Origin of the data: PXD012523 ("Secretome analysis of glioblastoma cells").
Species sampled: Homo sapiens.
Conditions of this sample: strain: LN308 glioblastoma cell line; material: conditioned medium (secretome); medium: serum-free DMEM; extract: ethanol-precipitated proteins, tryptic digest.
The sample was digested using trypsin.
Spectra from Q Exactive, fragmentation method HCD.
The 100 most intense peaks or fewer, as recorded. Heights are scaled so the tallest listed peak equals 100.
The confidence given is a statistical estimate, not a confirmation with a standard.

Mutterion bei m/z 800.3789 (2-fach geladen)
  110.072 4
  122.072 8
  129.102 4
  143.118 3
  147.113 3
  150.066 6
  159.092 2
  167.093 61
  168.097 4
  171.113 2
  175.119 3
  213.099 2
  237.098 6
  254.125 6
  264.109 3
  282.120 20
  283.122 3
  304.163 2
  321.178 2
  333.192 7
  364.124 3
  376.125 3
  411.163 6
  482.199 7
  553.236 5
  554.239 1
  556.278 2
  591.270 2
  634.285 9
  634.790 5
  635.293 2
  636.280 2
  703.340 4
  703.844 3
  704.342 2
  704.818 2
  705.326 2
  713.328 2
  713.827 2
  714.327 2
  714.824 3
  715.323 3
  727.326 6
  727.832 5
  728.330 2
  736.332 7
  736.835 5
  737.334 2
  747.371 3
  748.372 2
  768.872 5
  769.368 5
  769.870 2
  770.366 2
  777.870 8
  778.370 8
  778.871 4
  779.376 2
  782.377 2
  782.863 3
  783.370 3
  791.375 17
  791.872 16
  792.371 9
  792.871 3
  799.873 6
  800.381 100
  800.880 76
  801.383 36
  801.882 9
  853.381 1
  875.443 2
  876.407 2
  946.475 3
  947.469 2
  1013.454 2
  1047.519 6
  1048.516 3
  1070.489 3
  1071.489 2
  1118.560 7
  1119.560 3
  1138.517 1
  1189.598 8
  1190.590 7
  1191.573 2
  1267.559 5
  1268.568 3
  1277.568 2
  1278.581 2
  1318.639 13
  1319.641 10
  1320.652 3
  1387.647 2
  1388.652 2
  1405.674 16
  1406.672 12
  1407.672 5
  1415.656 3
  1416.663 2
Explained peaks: {"147.113": "y1 +K", "333.192": "y2 +W", "591.270": "y4 +EE", "747.371": "y5 +R", "875.443": "y6 +Q", "946.475": "y7 +A", "1047.519": "y8 +T", "1118.560": "y9 +A", "1189.598": "y10 +A", "1318.639": "y11 +E", "1405.674": "y12 +S", "703.340": "y12++", "282.120": "b2 +H[Carbamidomethyl]S", "411.163": "b3 +E", "482.199": "b4 +A", "553.236": "b5 +A", "853.381": "b8 +TAQ", "1138.517": "b10 +RE", "1267.559": "b11 +E", "634.285": "b11++", "727.326": "b12++ +W", "129.102": "y1-H2O", "1387.647": "y12-H2O", "1388.652": "y12-NH3", "264.109": "b2-H2O", "636.280": "b6-H2O", "167.093": "a1", "254.125": "a2", "791.375": "p-H2O++", "800.381": "p++", "110.072": "Imm-H", "159.092": "Imm-W", "168.097": "a1 iso1", "283.122": "b2 iso1", "554.239": "b5 iso1", "634.790": "b11++ iso1", "635.293": "b11++ iso2", "703.844": "y12++ iso1", "704.342": "y12++ iso2", "727.832": "b12++ iso1", "728.330": "b12++ iso2", "748.372": "y5 iso1", "791.872": "p-H2O++ iso1", "792.371": "p-H2O++ iso2", "792.871": "p-H2O++ iso3", "800.880": "p++ iso1", "801.383": "p++ iso2", "801.882": "p++ iso3", "1048.516": "y8 iso1", "1119.560": "y9 iso1", "1268.568": "b11 iso1", "1319.641": "y11 iso1", "1320.652": "y11 iso2", "1406.672": "y12 iso1", "1407.672": "y12 iso2"}
Candidates, best first:
* H[Carbamidomethyl]SEAATAQREEWK	fair, 70%
* [Carbamidomethyl]-HSEAATAQREEWK	speculative, 20%
Too few site-determining ions to place the modification firmly.